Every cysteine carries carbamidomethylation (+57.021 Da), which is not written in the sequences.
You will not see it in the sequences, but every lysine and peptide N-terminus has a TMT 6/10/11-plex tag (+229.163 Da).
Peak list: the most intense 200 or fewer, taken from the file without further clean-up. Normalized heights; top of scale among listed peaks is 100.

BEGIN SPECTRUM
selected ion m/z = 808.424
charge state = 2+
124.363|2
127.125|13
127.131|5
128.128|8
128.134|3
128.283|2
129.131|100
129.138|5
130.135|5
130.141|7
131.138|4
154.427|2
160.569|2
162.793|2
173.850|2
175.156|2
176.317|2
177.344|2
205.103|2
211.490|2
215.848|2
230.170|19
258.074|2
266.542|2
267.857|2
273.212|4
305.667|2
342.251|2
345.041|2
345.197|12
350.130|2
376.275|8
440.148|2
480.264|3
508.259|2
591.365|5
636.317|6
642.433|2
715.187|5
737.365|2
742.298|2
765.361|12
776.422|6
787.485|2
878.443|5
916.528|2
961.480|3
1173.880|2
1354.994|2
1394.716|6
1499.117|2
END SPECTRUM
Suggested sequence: DYQELM[Oxidation]NTK
Certainty: probable
Molecular formula: C64[13C]8H116N14[15N]2O23S
Calculated mass: 1614.8329 Da
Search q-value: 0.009
Precursor neutral mass: 1614.833 Da
Stretches of unproven order: N7-T8
Labelled peaks:
- tag reporter, 129.131
- intact tag, 230.170
- tag reporter, 127.125
- b1, 345.197
- b4, 765.361
- tag reporter, 128.128
- y1, 376.275
- tag reporter, 130.141
- precursor-CH4SO^2+, 776.422
- b3, 636.317
- tag reporter, 129.138
- b5, 878.443
- tag reporter, 130.135
- tag reporter, 127.131
- y3, 591.365
- tag reporter, 131.138
- a2, 480.264
- tag reporter, 128.134
- b6-CH4SO, 961.480
- a4, 737.365
- y5-CH4SO, 787.485
- y6-CH4SO, 916.528
- b2, 508.259

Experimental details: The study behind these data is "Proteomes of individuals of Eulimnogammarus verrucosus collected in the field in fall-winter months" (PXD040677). Seasonal, sex-specific whole-body proteome dynamics of the winter-reproducing Lake Baikal amphipod Eulimnogammarus verrucosus were studied in field-collected adults sampled in September, November, December, January and June. Animals were multiplexed with TMT 10-plex labelling. Sample details: organism: Eulimnogammarus verrucosus; material: whole body; setting: lake littoral, field collected. The digesting enzyme was trypsin. MS instrument: Q Exactive HF. The software merged each recognised isotope cluster into one peak at charge 1.